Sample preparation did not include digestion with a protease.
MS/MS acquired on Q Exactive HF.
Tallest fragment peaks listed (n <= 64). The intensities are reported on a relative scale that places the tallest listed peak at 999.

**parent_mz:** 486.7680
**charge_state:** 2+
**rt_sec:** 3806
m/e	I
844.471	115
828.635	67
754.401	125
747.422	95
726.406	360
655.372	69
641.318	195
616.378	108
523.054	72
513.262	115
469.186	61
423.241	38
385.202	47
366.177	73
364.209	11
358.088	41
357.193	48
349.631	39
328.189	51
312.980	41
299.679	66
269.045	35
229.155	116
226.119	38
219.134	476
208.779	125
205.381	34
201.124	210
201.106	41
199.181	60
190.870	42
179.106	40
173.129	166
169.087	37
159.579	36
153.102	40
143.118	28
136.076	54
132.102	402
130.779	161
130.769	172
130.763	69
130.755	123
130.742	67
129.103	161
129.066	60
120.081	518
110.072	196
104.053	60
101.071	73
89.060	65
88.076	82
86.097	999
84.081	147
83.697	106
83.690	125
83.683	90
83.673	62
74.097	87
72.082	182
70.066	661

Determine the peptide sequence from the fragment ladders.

The precursor at m/z 486.7680, charge 2+, has a neutral mass of 971.521 Da.

The y-ion series, read from the C-terminus, with a start of 19.018 (water plus a proton):
y1 132.102: +113.084 = L/I
y2 219.134: +87.032 = S
y? 616.378: +397.244 = a stretch of undetermined residues
y? 747.422: +131.044 = M
y? 844.471: +97.049 = P
Gap between the last y ion and the whole peptide (MH+): 128.06 = possibly Q, or A + G

b ladder, read from the N-terminal end, beginning with a proton (1.007):
b? 129.066: +128.059 = possibly Q, or A + G
b? 226.119: +97.053 = P
b? 513.262: +287.143 = possibly M + R, or T + W
b? 641.318: +128.056 = Q
b? 754.401: +113.083 = L/I
Interval from the last b ion to the full peptide (MH+ less H2O): 200.12 = possibly L/I + S, or T + V

b 513.262 plus y 616.378 differs from the neutral mass plus two protons by 156.10 = R

Reading, N- to C-terminus: (128.059 Da)PMRQLSL (unresolved stretches are given as masses). I and L are not distinguished.

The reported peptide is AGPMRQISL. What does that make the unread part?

128.059 Da is AG, whose residues add up to 128.059.
Peptide mass: 971.522 Da (calculated).

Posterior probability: 0.99
Peak annotations:
132.10  y1
219.13  y2
616.38  y5
747.42  y6
844.47  y7
129.07  b2
226.12  b3
513.26  b5
641.32  b6
754.40  b7
201.12  y2-H2O
101.07  a2
726.41  a7
385.20  int(PMR)
70.07  imm(P)
86.10  imm(L/I)
104.05  imm(M)